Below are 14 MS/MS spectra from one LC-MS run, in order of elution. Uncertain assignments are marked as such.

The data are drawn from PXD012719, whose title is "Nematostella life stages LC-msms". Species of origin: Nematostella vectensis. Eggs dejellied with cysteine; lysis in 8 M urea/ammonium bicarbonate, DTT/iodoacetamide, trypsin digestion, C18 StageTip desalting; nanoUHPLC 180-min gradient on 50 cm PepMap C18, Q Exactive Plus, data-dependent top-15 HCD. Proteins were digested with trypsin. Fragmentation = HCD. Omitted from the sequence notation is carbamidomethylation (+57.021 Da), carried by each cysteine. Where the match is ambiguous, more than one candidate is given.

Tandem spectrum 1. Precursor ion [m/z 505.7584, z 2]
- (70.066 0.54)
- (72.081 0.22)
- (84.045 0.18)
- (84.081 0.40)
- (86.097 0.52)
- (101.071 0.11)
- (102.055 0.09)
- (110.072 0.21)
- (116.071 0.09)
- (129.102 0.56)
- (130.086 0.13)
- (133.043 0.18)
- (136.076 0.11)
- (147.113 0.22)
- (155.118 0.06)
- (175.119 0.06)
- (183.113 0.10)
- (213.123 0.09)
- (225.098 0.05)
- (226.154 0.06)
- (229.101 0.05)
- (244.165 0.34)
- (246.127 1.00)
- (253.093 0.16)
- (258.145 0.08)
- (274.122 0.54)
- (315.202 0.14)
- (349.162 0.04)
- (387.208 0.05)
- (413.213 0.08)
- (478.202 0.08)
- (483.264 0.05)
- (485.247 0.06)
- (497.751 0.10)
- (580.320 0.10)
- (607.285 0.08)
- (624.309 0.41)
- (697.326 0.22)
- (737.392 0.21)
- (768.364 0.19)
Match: not identified

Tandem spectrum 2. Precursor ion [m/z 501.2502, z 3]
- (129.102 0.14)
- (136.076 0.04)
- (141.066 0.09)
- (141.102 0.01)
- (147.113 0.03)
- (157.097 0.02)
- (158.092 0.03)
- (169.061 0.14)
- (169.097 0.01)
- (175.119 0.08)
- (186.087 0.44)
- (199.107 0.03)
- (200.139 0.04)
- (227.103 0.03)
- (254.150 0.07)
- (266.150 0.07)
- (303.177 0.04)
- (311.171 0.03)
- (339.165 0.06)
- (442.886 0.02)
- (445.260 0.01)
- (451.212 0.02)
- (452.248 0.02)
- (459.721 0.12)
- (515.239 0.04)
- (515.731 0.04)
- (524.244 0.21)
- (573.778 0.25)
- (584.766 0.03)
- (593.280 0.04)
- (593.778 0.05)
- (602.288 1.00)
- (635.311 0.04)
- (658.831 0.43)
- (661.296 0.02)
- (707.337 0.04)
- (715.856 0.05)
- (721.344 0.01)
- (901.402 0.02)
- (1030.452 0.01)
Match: unidentified

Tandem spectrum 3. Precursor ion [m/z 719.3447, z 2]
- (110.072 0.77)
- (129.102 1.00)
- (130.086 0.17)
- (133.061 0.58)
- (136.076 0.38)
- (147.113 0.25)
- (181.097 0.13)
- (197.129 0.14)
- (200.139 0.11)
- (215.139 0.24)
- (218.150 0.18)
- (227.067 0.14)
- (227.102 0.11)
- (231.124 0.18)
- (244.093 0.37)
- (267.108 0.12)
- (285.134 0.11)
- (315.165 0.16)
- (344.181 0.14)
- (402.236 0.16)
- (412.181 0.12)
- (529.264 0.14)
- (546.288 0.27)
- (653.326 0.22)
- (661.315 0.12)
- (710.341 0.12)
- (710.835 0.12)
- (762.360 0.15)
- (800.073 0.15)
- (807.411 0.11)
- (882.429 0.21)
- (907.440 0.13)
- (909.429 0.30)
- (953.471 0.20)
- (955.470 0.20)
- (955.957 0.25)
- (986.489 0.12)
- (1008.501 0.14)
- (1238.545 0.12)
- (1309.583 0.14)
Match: no peptide assigned

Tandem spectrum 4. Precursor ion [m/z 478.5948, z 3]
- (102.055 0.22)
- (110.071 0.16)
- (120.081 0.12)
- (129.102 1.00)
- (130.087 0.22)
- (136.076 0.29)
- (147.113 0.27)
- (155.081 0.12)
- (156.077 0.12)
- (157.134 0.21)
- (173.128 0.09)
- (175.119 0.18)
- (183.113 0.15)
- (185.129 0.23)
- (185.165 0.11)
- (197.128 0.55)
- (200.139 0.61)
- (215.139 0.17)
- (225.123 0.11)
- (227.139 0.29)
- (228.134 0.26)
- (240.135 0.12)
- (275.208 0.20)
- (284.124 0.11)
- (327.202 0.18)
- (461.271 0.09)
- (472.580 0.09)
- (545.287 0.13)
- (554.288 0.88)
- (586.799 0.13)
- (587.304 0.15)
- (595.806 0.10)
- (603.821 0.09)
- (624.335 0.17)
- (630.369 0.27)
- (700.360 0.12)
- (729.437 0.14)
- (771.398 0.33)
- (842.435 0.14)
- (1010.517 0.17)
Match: NLVPGETVYGEKK
Certainty: 0.95
Fragment ions:
147.113  y1
275.208  y2
461.271  y4
624.335  y5
1010.517  y9
554.288  y10²⁺
603.821  y11²⁺
228.134  b2
327.202  b3
129.102  y1-H2O
130.087  y1-NH3
545.287  y10-H2O²⁺
200.139  a2
155.081  internal-PG
197.128  internal-VP
284.124  internal-PGE
102.055  Imm-E
136.076  Imm-Y

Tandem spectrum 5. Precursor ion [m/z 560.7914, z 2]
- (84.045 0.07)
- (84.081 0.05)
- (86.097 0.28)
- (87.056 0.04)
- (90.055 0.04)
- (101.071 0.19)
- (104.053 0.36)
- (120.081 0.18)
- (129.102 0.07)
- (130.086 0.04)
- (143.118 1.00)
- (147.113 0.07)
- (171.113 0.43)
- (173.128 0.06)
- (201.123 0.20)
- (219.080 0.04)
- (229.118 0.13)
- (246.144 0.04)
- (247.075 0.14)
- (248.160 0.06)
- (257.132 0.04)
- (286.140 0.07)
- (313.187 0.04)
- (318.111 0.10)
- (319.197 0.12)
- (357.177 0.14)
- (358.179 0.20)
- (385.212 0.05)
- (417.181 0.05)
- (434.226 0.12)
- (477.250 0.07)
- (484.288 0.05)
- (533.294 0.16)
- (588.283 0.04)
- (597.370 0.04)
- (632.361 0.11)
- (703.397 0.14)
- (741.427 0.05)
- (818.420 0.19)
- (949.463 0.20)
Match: no confident match

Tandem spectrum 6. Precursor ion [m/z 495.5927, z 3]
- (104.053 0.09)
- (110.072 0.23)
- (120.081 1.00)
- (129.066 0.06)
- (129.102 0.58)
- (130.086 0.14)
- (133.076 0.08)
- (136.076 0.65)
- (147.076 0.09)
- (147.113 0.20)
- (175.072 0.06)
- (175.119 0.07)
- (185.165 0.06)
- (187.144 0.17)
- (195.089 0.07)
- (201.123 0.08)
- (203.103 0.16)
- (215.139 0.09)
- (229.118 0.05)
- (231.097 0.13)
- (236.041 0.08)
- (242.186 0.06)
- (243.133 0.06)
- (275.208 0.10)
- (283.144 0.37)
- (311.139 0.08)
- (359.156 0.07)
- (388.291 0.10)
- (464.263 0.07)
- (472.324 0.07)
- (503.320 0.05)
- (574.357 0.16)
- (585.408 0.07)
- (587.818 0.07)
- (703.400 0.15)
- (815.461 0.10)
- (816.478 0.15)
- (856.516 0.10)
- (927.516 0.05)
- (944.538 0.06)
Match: no peptide assigned

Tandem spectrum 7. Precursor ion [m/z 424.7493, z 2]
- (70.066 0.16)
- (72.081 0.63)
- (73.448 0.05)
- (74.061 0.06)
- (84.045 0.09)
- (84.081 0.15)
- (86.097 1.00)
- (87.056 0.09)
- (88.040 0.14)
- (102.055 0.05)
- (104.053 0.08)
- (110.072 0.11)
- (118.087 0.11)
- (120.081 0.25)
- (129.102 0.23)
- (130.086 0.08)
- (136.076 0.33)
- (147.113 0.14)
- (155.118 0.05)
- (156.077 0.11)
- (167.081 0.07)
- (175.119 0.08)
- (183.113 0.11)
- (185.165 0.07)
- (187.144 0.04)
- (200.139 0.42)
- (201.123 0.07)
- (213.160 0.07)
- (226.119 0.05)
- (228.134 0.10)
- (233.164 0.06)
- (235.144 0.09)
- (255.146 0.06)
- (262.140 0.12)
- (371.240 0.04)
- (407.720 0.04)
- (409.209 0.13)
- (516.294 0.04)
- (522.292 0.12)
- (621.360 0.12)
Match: GVAVIFDK
Certainty: 0.85
Lower-ranked matches: none of these (prob. 0.15)
Fragment ions:
147.113  y1
262.140  y2
409.209  y3
522.292  y4
621.360  y5
228.134  b3
130.086  y1-NH3
129.102  a2
200.139  a3
185.165  internal-VI-CO
213.160  internal-VI
72.081  Imm-V
84.081  Imm-K-NH3
86.097  Imm-L/I
88.040  Imm-D
120.081  Imm-F

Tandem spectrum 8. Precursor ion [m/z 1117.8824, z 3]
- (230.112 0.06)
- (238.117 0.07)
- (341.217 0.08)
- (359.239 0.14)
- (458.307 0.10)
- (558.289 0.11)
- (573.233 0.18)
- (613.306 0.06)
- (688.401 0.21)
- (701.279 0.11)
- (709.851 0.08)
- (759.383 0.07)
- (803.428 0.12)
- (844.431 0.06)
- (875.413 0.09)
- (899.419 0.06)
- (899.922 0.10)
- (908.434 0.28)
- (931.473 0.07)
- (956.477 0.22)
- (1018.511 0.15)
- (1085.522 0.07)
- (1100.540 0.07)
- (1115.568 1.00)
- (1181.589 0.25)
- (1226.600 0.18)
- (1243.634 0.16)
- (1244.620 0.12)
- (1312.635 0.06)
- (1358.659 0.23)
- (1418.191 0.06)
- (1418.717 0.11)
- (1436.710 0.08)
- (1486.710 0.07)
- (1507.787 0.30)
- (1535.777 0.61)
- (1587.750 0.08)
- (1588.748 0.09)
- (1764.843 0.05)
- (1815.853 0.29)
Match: none found

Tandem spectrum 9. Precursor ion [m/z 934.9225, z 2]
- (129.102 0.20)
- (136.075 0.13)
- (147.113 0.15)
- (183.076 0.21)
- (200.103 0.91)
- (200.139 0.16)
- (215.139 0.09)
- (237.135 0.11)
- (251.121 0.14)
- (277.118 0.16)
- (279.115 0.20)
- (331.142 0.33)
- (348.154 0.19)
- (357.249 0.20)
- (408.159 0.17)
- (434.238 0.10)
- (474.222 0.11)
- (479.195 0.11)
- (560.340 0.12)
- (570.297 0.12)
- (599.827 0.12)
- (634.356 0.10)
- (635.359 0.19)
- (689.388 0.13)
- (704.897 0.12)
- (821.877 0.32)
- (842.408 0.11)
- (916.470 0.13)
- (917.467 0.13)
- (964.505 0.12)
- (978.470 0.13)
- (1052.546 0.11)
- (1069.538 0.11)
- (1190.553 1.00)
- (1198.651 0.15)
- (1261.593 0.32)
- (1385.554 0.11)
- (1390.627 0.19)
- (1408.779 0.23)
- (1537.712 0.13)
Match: not identified

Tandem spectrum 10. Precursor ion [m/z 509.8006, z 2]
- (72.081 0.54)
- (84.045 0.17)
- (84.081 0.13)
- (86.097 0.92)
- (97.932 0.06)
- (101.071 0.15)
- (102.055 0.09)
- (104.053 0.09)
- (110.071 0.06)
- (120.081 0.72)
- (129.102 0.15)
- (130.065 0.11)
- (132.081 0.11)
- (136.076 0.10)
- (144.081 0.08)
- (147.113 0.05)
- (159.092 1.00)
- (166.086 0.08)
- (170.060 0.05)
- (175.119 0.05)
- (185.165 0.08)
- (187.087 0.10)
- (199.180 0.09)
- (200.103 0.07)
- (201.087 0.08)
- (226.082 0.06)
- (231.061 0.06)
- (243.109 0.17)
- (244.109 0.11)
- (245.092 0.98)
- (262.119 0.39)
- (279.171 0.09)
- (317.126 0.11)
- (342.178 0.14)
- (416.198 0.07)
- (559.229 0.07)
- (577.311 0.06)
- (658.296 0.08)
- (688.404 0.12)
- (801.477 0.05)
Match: KLFLGELQA
Certainty: 0.50
Lower-ranked matches: none of these (prob. 0.50)
Fragment ions:
688.404  b6
801.477  b7
200.103  y2-H2O
201.087  y2-NH3
84.045  Imm-E-H2O
84.081  Imm-K-NH3
86.097  Imm-L/I
101.071  Imm-Q
102.055  Imm-E
120.081  Imm-F

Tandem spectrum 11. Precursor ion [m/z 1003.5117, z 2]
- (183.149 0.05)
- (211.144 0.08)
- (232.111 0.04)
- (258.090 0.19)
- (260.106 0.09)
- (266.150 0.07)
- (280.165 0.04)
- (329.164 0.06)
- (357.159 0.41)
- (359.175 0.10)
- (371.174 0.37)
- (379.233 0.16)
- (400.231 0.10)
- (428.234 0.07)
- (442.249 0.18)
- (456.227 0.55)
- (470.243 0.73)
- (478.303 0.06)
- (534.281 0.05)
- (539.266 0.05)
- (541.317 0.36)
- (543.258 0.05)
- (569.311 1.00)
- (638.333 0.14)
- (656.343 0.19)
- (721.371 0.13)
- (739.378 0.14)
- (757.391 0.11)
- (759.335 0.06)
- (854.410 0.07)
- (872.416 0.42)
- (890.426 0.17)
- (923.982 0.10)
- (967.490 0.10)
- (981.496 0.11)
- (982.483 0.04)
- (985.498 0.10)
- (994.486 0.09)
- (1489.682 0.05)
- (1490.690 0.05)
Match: SLSTSLNNAEIYDVVPQR
Certainty: 0.30
Lower-ranked matches: IPSRHATEEDLLCLHSK (prob. 0.15); none of these (prob. 0.55)
Another sequence also explains some of the peaks.
Fragment ions for the first candidate:
400.231  y3
757.391  y13-NH3²⁺
1490.690  b14-NH3

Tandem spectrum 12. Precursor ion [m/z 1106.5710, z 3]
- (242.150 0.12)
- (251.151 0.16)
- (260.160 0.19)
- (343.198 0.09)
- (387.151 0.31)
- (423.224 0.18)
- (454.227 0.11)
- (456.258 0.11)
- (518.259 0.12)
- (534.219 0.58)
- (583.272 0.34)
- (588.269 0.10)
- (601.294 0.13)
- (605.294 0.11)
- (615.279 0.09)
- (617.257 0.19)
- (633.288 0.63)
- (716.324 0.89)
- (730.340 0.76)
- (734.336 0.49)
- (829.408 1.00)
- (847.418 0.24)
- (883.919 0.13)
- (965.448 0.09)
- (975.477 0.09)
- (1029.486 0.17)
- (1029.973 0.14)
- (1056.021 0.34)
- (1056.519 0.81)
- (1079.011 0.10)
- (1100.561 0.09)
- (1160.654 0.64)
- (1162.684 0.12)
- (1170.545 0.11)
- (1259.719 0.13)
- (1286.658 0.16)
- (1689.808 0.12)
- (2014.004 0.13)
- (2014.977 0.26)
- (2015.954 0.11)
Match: unknown

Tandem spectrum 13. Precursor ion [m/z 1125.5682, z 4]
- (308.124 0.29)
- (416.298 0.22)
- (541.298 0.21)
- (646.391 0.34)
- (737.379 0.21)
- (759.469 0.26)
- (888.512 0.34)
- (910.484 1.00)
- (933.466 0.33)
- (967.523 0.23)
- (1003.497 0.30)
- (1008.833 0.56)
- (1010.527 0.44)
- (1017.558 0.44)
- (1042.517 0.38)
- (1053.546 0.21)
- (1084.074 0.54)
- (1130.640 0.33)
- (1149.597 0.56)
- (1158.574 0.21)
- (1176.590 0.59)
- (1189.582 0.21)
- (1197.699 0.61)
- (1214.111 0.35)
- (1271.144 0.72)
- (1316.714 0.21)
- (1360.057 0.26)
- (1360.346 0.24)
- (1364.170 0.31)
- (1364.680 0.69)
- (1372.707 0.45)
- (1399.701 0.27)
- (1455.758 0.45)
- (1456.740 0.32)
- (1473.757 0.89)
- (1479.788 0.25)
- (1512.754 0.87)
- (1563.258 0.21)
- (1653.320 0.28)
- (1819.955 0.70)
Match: unidentified

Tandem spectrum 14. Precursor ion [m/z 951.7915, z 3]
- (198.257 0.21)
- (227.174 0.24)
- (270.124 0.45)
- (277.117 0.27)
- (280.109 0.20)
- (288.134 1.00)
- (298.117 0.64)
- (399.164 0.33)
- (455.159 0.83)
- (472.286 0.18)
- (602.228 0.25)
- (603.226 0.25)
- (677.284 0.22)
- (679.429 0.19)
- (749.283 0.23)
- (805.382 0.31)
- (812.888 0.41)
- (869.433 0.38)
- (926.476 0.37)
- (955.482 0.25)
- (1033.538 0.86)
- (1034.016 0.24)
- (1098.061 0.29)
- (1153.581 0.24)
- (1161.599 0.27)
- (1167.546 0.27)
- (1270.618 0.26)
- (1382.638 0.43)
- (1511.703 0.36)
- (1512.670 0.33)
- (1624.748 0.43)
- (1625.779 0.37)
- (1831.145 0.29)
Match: EWTDQETLLLLEGMELFKDDWNK
Certainty: 0.90
Fragment ions:
677.284  y5
805.382  y6
1382.638  y11
1511.703  y12
1624.748  y13
812.888  y13²⁺
869.433  y14²⁺
1161.599  y19²⁺
298.117  b2-H2O
399.164  b3-H2O
288.134  a2
227.174  internal-LL